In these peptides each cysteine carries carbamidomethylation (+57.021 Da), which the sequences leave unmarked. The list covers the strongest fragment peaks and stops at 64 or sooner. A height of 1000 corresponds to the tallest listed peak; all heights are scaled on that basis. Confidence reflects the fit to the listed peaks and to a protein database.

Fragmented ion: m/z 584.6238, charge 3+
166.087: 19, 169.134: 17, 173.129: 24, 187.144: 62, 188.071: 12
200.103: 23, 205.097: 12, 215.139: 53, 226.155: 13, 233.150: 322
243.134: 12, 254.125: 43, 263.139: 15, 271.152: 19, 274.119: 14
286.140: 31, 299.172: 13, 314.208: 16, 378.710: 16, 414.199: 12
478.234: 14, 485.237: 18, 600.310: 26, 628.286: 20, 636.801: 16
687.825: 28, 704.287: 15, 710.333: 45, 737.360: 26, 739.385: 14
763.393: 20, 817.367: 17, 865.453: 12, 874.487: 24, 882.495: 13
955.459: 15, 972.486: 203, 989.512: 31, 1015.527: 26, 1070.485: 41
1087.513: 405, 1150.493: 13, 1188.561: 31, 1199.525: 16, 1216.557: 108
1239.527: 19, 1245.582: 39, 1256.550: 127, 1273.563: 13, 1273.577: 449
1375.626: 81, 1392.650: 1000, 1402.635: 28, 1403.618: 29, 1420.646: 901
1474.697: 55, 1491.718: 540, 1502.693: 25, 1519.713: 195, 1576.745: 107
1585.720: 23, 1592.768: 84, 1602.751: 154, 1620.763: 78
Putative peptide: NRISERTDDEGFVTL 0.99
Modified residues: none
Elemental formula: C73H118N22O28
Precursor error: +0.6 ppm
Intensity explained: 85%
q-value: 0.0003
Source protein: Nucleoporin Nup54 alpha-helical domain-containing protein (npp-1, Q9U3B9)
Taxon: Caenorhabditis elegans
Peak annotations:
166.087: 19 = ?, 169.134: 17 = ?, 173.129: 24 = ?, 187.144: 62 = ?, 188.071: 12 = ?
200.103: 23 = ?, 205.097: 12 = internal-GF, 215.139: 53 = y2-H2O, 226.155: 13 = ?, 233.150: 322 = y2
243.134: 12 = ?, 254.125: 43 = b2-NH3, 263.139: 15 = ?, 271.152: 19 = b2, 274.119: 14 = ?
286.140: 31 = ?, 299.172: 13 = ?, 314.208: 16 = y3-H2O, 378.710: 16 = b6(2+), 414.199: 12 = ?
478.234: 14 = b8-NH3(2+), 485.237: 18 = ?, 600.310: 26 = b5, 628.286: 20 = b11-H2O(2+), 636.801: 16 = ?
687.825: 28 = ?, 704.287: 15 = ?, 710.333: 45 = ?, 737.360: 26 = ?, 739.385: 14 = b6-NH3
763.393: 20 = ?, 817.367: 17 = ?, 865.453: 12 = ?, 874.487: 24 = ?, 882.495: 13 = ?
955.459: 15 = b8-NH3, 972.486: 203 = b8, 989.512: 31 = ?, 1015.527: 26 = ?, 1070.485: 41 = b9-NH3
1087.513: 405 = b9, 1150.493: 13 = ?, 1188.561: 31 = a10, 1199.525: 16 = b10-NH3, 1216.557: 108 = b10
1239.527: 19 = ?, 1245.582: 39 = a11, 1256.550: 127 = b11-NH3, 1273.563: 13 = ?, 1273.577: 449 = b11
1375.626: 81 = ?, 1392.650: 1000 = a12, 1402.635: 28 = b12-H2O, 1403.618: 29 = b12-NH3, 1420.646: 901 = b12
1474.697: 55 = ?, 1491.718: 540 = a13, 1502.693: 25 = b13-NH3, 1519.713: 195 = b13, 1576.745: 107 = ?
1585.720: 23 = ?, 1592.768: 84 = a14, 1602.751: 154 = b14-H2O, 1620.763: 78 = b14

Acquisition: Species: Caenorhabditis elegans. Conditions of this sample: strain: syp-4::ha(ie29); gfp::cosa-1(meIs8); genotype: HA-tagged SYP-4, GFP-tagged COSA-1; material: meiotic nuclei from germline; time: young adult (48 hours after L1); medium: peptone-enriched nematode growth medium with E. coli OP50; treatment: bait: anti-HA antibody (SYP-4::HA); extract: anti-HA immunoprecipitation, in-gel digestion. Digest: chymotrypsin.